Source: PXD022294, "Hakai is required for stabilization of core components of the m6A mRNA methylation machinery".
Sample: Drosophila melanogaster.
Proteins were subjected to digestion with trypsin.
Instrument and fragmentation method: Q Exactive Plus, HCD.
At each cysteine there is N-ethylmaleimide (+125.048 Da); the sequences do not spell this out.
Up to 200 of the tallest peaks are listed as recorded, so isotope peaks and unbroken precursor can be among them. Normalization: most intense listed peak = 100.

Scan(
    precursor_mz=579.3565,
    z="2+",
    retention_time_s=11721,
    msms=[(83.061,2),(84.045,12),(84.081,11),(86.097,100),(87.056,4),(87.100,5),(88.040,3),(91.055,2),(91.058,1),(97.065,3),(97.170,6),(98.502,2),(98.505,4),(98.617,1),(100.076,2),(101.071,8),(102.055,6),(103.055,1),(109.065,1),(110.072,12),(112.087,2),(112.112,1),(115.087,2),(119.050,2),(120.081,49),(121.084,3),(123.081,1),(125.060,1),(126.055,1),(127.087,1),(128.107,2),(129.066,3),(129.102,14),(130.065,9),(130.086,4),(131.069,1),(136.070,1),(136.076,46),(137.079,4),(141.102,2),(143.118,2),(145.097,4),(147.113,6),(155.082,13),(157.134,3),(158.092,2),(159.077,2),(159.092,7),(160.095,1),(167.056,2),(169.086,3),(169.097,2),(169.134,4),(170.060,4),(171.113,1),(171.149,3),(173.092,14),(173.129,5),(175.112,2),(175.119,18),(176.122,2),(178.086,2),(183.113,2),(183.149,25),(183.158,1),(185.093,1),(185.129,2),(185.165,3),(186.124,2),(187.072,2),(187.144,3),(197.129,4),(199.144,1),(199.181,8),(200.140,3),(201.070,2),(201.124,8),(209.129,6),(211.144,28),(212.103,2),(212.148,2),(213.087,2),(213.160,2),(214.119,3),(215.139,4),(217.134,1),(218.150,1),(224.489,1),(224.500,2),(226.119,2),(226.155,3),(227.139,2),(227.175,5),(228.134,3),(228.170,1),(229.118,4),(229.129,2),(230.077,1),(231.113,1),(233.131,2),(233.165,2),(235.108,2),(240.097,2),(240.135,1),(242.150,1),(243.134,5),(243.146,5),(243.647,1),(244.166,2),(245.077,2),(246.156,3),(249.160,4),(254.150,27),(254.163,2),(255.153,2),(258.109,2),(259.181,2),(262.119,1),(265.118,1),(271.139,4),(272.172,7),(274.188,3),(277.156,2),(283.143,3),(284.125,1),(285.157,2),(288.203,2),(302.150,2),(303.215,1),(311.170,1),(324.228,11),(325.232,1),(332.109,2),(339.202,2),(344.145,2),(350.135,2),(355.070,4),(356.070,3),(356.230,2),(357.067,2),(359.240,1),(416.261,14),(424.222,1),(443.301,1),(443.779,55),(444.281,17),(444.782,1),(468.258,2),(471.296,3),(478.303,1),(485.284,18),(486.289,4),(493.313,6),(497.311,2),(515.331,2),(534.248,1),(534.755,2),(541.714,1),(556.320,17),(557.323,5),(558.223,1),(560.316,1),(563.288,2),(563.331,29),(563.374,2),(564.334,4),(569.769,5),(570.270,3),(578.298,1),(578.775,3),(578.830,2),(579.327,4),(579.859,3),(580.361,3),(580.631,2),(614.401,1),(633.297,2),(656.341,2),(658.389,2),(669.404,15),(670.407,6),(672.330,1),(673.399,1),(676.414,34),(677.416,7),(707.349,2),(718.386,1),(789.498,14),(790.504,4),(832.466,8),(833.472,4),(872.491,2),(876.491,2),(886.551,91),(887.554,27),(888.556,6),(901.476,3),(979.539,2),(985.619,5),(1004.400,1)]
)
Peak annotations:
m/z 175.12: y1 +R
m/z 246.16: y2 +A
m/z 359.24: y3 +L
m/z 416.26: y4 +G
m/z 563.33: y5 +F
m/z 676.41: y6 +L
m/z 789.50: y7 +L
m/z 886.55: y8 +P
m/z 443.78: y8++
m/z 985.62: y9 +V
m/z 493.31: y9++
m/z 173.09: b2 +AT
m/z 158.09: y1-NH3
m/z 229.13: y2-NH3
m/z 155.08: b2-H2O
m/z 254.15: b3-H2O
m/z 145.10: a2
m/z 244.17: a3
m/z 143.12: int(GL-CO)
m/z 157.13: int(LA-CO)
m/z 169.13: int(VP-CO)
m/z 171.11: int(GL)
m/z 173.13: int(TV-CO)
m/z 183.11: int(TV-H2O)
m/z 183.15: int(PL-CO)
m/z 185.13: int(LA)
m/z 197.13: int(VP)
m/z 199.18: int(LL-CO)
m/z 201.12: int(TV)
m/z 211.14: int(PL)
m/z 227.18: int(LL)
m/z 242.15: int(GLA)
m/z 324.23: int(PLL)
m/z 471.30: int(PLLF)
m/z 86.10: imm(L/I)
m/z 112.09: imm(R-NH3)
m/z 120.08: imm(F)
m/z 87.10: imm(L/I) iso1
m/z 121.08: imm(F) iso1
m/z 176.12: y1 iso1
m/z 212.15: int(PL) iso1
m/z 255.15: b3-H2O iso1
m/z 325.23: int(PLL) iso1
m/z 444.28: y8++ iso1
m/z 444.78: y8++ iso2
m/z 564.33: y5 iso1
m/z 677.42: y6 iso1
m/z 790.50: y7 iso1
m/z 887.55: y8 iso1
m/z 888.56: y8 iso2
Top hit: ATVPLLFGLAR
Confidence: 0.99
PTMs: none | Formula: C55H92N14O13 | Share of listed intensity explained: 58% | Bond coverage: 9 of 10 | Measured neutral mass: 1156.698 Da | Order not shown by the fragments: A1-T2